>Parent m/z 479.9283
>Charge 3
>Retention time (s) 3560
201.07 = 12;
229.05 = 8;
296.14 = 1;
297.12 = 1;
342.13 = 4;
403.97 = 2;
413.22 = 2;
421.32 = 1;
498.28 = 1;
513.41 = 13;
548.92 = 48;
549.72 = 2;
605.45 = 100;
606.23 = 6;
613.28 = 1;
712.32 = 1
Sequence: DLLALAEVDVSHR (99%)
Mods: none
Chemical formula: C62H104N18O21
Mass error: +0.5 ppm
Share of listed intensity explained: 93%
Bond coverage: 6 of 12
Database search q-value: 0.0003
Source protein: Importin N-terminal domain-containing protein (TCDM_07317, V5BAA2)
Location: 287-299
Taxon: Trypanosoma cruzi
Measured neutral mass: 1436.763 Da
Fragment assignments: 201.07 a2, 229.05 b2, 342.13 b3, 413.22 b4, 498.28 y4, 513.41 y9++, 548.92 y10++, 605.45 y11++, 613.28 y5, 712.32 y6

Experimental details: Source species: Trypanosoma cruzi Dm28c. Affinity-purified proteins were run into 4–12% NuPAGE gel, silver-stained, excised and digested in-gel with trypsin; peptides were analysed by nano LC-MS/MS on C18 with an Orbitrap (data-dependent CID). Conditions of this sample: strain: Dm28c; treatment: pull-down bait TcSub2. Protease: trypsin. Mass spectrometer: LTQ Orbitrap XL ETD. Expect fragment mass errors of up to 0.5 m/z.